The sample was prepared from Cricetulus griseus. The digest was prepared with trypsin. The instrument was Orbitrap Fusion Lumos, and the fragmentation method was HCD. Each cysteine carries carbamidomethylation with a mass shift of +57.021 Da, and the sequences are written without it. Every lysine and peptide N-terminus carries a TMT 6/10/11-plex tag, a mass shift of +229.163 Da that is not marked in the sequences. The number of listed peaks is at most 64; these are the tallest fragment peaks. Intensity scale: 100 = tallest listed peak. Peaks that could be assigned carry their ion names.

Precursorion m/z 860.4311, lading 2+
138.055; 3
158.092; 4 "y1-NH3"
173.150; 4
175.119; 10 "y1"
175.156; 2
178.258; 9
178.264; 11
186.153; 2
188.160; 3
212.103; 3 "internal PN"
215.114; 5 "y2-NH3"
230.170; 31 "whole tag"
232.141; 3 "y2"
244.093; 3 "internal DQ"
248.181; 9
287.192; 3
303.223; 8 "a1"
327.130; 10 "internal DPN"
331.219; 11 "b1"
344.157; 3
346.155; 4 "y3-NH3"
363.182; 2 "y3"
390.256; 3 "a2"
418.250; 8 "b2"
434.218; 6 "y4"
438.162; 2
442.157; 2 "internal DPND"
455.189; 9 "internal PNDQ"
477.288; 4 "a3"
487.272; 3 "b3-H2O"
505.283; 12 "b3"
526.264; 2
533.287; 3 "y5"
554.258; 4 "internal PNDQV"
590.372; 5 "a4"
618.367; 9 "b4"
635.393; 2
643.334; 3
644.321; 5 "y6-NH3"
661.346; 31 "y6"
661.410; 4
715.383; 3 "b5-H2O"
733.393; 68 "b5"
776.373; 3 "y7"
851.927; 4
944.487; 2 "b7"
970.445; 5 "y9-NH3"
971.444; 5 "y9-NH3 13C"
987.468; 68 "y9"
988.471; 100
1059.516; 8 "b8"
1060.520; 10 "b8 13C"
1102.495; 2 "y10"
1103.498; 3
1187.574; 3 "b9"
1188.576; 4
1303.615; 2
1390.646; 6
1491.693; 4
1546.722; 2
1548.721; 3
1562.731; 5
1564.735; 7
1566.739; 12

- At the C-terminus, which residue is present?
  Arginine, symbol R.

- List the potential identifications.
  TSSLDPNDQVAMGR, very strong, 99%